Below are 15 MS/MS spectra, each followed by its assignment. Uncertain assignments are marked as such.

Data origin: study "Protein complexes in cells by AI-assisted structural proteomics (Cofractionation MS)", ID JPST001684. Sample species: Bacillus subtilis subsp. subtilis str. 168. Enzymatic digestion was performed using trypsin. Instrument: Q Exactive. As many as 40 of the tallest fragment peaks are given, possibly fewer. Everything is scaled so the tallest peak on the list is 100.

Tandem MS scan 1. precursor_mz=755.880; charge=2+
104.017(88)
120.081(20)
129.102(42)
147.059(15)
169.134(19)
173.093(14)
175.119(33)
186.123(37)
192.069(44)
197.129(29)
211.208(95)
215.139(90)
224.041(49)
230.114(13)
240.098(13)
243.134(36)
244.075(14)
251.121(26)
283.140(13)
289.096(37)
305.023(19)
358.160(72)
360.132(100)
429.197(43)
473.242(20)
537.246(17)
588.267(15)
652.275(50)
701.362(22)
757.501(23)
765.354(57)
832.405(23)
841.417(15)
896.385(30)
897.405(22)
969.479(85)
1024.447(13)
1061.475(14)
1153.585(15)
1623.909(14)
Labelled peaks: none
Candidates: unidentified
Observed mass: 1509.745 Da

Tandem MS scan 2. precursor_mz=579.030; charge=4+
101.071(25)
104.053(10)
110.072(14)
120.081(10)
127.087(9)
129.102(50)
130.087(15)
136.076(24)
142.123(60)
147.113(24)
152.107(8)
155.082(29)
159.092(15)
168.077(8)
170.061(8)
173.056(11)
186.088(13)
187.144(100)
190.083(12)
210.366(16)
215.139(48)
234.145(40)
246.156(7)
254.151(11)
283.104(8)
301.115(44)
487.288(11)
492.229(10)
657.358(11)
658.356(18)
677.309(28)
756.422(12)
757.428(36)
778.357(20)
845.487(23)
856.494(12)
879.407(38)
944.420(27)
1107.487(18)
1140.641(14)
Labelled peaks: 187.144: a(2), 129.102: y(1)-H2O, 215.139: b(2), 234.145: y(2), 879.407: y(8), 155.082: int. PG, 677.309: y(6), 101.071: Q immonium, 136.076: Y immonium, 147.113: y(1), 778.357: y(7), 130.087: y(1)-NH3, 110.072: H immonium, 186.088: int. GQ, 254.151: int. PGV, 492.229: y(4), 127.087: int. PG-CO
Candidates:
  ITPGVEAHTHDYITTGQE(me)DSK (confidence 25%)
  ITPGVEAHTHDYITTGQED(me)SK (confidence 15%)
  something unlisted (confidence 60%)
The doubt is over which residue is modified.
Observed mass: 2312.091 Da

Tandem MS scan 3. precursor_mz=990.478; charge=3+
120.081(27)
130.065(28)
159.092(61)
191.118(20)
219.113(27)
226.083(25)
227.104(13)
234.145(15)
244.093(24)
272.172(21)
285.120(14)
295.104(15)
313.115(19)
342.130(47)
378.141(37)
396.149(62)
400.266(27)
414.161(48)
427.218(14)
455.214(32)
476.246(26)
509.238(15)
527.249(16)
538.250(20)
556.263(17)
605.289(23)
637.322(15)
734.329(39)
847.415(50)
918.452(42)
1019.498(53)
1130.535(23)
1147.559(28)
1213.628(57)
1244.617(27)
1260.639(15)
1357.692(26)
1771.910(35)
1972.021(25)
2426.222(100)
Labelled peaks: 159.092: W immonium, 1019.498: y(9), 847.415: y(7), 918.452: y(8), 734.329: y(6), 1147.559: y(10), 120.081: F immonium, 219.113: b(2), 476.246: y(4), 1130.535: y(10)-NH3, 605.289: y(5), 191.118: a(2), 1260.639: y(11), 234.145: y(2)
Candidates:
  AFIN(deam)GNTGVVFGEWSEIQTAIEENQSK (confidence 60%)
  AFINGN(deam)TGVVFGEWSEIQTAIEENQSK (confidence 10%)
  AFINGNTGVVFGEWSEIQTAIEENQSK selected as M+1 (confidence 5%)
  something unlisted (confidence 25%)
Observed mass: 2968.412 Da

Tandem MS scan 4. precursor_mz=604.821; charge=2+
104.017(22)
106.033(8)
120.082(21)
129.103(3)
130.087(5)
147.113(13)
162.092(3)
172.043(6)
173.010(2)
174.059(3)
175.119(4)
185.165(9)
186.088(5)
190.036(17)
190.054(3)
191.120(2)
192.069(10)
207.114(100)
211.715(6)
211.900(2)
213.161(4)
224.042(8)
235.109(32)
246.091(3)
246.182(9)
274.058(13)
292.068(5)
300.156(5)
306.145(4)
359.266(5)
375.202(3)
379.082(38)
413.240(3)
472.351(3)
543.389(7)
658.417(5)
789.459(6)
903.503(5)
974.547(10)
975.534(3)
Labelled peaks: 207.114: a(2), 235.109: b(2), 120.082: F immonium, 147.113: y(1), 246.182: y(2), 185.165: int. IV-CO, 543.389: y(5), 789.459: y(7), 359.266: y(3), 658.417: y(6), 186.088: int. AN, 130.087: y(1)-NH3, 903.503: y(8), 300.156: int. N(deam)AL, 306.145: b(3), 213.161: int. IV, 472.351: y(4), 129.103: y(1)-H2O, 246.091: int. NM, 413.240: int. N(deam)ALI
Candidates:
  SFANMN(deam)ALIVK (confidence 99%)
Intensity explained: 60%
Cleavages seen: 9 of 10
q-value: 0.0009
Observed mass: 1207.627 Da

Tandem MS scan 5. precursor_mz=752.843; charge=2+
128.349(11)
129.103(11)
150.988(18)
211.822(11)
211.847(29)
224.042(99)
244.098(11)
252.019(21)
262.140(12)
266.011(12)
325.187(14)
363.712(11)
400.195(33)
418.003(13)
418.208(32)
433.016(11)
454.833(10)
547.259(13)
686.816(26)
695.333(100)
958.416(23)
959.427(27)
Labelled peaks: none
Candidates: not identified
Observed mass: 1503.671 Da

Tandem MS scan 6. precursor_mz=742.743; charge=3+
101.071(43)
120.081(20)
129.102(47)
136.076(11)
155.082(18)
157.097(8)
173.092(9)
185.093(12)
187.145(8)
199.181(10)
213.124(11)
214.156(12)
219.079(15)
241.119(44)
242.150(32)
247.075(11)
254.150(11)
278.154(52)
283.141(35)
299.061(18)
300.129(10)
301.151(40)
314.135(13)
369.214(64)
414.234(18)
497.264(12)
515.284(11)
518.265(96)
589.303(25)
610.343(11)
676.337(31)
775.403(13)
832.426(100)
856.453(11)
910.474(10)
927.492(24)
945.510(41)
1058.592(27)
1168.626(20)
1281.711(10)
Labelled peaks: 832.426: y(8), 518.265: y(4), 369.214: int. PE(me)K, 278.154: y(2), 129.102: int. GV-CO, 241.119: int. PE(me), 101.071: Q immonium, 945.510: y(9), 301.151: b(3), 283.141: b(3)-H2O, 242.150: int. QI, 676.337: y(6), 1058.592: y(10), 589.303: y(5), 927.492: b(9), 1168.626: b(11), 155.082: b(2)-H2O, 414.234: b(4), 775.403: y(7), 214.156: int. QI-CO, 515.284: b(5), 856.453: b(8), 213.124: int. PE(me)-CO, 300.129: int. NNA, 1281.711: b(12), 173.092: b(2), 157.097: int. GV
Candidates:
  ATQITLNNALQLIGVSAPE(me)KM (confidence 85%)
  something unlisted (confidence 15%)
Intensity explained: 84%
Cleavages seen: 14 of 20
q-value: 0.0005
Observed mass: 2225.207 Da

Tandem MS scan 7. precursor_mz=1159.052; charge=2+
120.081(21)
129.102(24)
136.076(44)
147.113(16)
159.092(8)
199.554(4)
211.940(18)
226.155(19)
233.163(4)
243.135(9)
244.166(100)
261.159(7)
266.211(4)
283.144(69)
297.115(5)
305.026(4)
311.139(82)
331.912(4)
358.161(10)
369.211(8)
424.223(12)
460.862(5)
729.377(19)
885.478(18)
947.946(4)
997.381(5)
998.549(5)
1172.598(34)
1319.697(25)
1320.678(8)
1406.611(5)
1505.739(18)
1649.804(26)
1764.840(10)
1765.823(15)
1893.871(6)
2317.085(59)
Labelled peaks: 244.166: y(2), 311.139: b(2), 283.144: a(2), 2317.085: precursor, 136.076: Y immonium, 1172.598: y(10), 1649.804: y(14), 1319.697: y(11), 129.102: y(1)-H2O, 120.081: F immonium, 729.377: y(7), 226.155: y(2)-H2O, 885.478: y(8), 1505.739: y(12), 147.113: y(1), 424.223: b(3), 358.161: int. LED, 1764.840: y(15), 243.135: int. LE, 369.211: y(3)-H2O, 159.092: W immonium, 261.159: int. FL, 1893.871: y(16), 998.549: y(9), 233.163: int. FL-CO
Candidates:
  YFLEDGSWFC[+71.0371]LRPSGTE[+14.0157]PK (confidence 40%)
  something unlisted (confidence 60%)
Observed mass: 2316.089 Da

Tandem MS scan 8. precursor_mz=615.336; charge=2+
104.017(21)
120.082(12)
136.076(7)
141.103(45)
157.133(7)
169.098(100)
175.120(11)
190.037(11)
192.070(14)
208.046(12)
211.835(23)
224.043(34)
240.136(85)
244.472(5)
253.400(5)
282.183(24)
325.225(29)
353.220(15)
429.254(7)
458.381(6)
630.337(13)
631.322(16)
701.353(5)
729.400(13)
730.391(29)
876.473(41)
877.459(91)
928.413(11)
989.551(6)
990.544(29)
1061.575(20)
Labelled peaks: 169.098: b(2), 877.459: y(7), 240.136: b(3), 141.103: a(2), 730.391: y(6), 990.544: y(8), 325.225: a(4), 282.183: int. PAI, 1061.575: y(9), 631.322: y(5), 353.220: b(4), 120.082: F immonium, 175.120: y(1), 429.254: int. PAIF
Candidates:
  APAIFVVQNN(deam)R (confidence 45%)
  APAIFVVQ(deam)NNR (confidence 30%)
  APAIFVVQN(deam)NR (confidence 20%)
The doubt is over which residue is modified.
Observed mass: 1228.657 Da

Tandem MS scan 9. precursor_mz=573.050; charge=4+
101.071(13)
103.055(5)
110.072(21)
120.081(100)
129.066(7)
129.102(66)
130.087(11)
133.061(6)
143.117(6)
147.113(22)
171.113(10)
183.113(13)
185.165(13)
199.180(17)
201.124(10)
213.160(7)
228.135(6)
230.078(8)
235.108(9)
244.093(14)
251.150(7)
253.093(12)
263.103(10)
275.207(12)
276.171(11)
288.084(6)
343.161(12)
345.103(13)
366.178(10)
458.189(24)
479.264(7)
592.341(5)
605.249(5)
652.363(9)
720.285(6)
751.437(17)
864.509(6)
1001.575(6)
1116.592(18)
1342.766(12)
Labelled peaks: 120.081: F immonium, 129.102: y(1)-H2O, 458.189: b(5), 147.113: y(1), 110.072: H immonium, 1116.592: y(9), 751.437: y(6), 244.093: int. DQ, 101.071: Q immonium, 185.165: int. VI-CO, 345.103: int. GGDD, 343.161: b(4), 275.207: y(2), 1342.766: y(11), 253.093: int. DH, 130.087: y(1)-NH3, 276.171: int. FK, 171.113: b(2), 263.103: int. DF, 366.178: int. IDH, 652.363: y(5), 235.108: int. DF-CO, 230.078: int. GGD, 251.150: y(6)³⁺, 213.160: int. VI, 479.264: int. IIDH, 288.084: int. GDD, 864.509: y(7), 228.135: b(3), 720.285: b(7), 143.117: a(2), 1001.575: y(8), 605.249: b(6)
Candidates:
  LGGDDFDQVIIDHLVSE(me)FKK (confidence 85%)
  something unlisted (confidence 15%)
Intensity explained: 89%
Cleavages seen: 14 of 19
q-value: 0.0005
Observed mass: 2288.171 Da

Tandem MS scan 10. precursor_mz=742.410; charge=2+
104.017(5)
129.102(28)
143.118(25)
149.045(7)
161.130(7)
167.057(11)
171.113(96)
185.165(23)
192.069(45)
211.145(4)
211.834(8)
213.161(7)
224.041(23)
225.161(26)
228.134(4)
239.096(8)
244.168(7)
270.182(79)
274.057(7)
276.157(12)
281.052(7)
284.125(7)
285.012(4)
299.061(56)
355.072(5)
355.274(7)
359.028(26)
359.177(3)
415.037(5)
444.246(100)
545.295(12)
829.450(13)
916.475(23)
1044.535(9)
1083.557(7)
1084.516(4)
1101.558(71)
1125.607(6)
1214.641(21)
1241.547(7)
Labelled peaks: none
Candidates: no peptide assigned
Observed mass: 1482.805 Da

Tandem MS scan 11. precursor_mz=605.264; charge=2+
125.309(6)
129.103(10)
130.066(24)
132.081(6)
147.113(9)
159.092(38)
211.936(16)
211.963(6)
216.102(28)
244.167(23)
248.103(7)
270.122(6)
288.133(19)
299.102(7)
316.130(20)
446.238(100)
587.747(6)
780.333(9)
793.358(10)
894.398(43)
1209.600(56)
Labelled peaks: 446.238: y(4), 894.398: y(8), 159.092: W immonium, 316.130: b(2), 288.133: a(2), 793.358: y(7)
Candidates:
  WETTMDPSSR (confidence 80%)
  something unlisted (confidence 20%)
Observed mass: 1208.513 Da

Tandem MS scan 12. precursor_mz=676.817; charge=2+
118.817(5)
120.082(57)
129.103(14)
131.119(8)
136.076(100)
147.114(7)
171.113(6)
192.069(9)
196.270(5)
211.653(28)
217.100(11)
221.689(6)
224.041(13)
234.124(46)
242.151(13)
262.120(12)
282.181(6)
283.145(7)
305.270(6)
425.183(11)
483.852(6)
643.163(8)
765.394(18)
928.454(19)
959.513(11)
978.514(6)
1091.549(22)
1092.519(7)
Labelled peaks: 136.076: Y immonium, 120.082: F immonium, 234.124: a(2), 928.454: y(7), 765.394: y(6), 129.103: y(1)-H2O, 262.120: b(2), 425.183: b(3), 147.114: y(1)
Candidates:
  NFYYFQQQSK (confidence 80%)
  something unlisted (confidence 20%)
Observed mass: 1351.619 Da

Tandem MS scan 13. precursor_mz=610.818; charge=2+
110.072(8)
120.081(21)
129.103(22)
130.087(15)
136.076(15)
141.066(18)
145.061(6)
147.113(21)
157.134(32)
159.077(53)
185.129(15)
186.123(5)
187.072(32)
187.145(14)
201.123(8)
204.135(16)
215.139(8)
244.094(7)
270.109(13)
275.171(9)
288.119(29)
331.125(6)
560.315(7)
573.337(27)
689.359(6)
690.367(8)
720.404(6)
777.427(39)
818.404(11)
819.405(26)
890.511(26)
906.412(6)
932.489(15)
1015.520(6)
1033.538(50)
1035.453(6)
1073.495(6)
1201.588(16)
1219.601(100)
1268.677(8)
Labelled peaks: 777.427: y(7), 573.337: y(5), 890.511: y(8), 120.081: F immonium, 331.125: b(4), 720.404: y(6), 145.061: b(2)
Candidates:
  SGN(deam)ALGFPTSLR (confidence 90%)
Intensity explained: 18%
Cleavages seen: 5 of 11
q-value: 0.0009
Observed mass: 1219.621 Da

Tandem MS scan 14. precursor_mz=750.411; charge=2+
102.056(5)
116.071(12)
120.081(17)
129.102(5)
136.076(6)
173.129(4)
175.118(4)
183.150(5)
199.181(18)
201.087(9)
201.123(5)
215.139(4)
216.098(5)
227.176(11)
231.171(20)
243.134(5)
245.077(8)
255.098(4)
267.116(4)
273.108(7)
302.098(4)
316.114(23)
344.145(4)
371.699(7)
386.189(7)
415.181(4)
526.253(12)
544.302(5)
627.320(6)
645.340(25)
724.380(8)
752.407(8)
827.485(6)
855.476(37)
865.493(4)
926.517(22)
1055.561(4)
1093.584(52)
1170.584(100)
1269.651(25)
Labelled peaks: none
Candidates: unknown
Observed mass: 1498.807 Da

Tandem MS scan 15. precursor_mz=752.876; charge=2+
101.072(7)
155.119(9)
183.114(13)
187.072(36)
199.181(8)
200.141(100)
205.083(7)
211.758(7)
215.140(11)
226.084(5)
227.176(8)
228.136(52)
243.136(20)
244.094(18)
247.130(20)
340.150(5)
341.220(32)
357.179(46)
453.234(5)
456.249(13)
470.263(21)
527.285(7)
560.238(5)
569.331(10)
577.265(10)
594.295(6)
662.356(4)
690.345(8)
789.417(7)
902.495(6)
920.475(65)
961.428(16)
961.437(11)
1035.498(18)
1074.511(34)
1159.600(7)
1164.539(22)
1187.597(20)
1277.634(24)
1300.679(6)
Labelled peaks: 200.141: a(2), 920.475: y(8), 228.136: b(2), 187.072: y(2)-H2O, 1074.511: b(9), 341.220: b(3), 1277.634: y(11), 1164.539: y(10), 470.263: b(4), 1187.597: b(10), 243.136: int. LE, 1035.498: y(9), 961.428: b(8), 215.140: int. LE-CO, 199.181: int. LL-CO, 227.176: int. LL, 1159.600: a(10), 101.072: Q immonium, 205.083: y(2), 1300.679: b(11), 453.234: b(4)-NH3
Candidates:
  NLLEDPEQLLLEG with a sodium ion in place of a proton (+21.982 Da); the site is not settled (confidence 90%)
Observed mass: 1503.737 Da